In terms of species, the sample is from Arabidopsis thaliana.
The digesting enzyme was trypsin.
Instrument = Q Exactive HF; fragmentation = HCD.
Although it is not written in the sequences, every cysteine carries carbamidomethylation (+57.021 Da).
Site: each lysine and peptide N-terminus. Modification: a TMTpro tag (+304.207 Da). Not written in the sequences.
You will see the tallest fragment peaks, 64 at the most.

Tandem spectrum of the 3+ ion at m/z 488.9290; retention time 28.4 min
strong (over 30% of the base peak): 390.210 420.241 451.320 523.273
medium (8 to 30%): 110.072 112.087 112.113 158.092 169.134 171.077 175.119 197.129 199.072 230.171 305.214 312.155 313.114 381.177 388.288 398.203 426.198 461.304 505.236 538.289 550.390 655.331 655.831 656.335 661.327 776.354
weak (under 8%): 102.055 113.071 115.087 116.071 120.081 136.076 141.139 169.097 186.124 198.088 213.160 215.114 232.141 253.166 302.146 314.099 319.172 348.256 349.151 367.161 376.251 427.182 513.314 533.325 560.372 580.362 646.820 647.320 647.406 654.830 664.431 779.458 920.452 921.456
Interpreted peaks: y1 +R = 175.119; y2 +G = 232.141; y3 +S = 319.172; y4 +A = 390.210; y5 +D = 505.236; y7 +GV = 661.327; y8 +D = 776.354; y10^2 +LR = 523.273; b1 +D = 420.241; b2 +L = 533.325; b7^2 = 538.289; y1-NH3 = 158.092; y2-NH3 = 215.114; y3-NH3 = 302.146; immonium R-NH3 = 112.087; tag ion = 305.214
Possible peptides:
- DLRDGVDASGR (near certain, 99%)
Mods: only the fixed ones
Calculated mass: 1463.7653 Da
Error: -0.1 ppm
Share of listed intensity explained: 34%
Bonds covered: 9 of 10
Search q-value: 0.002
Specificity: one end was not made by the enzyme
Order not fixed by the main ion series: G5-V6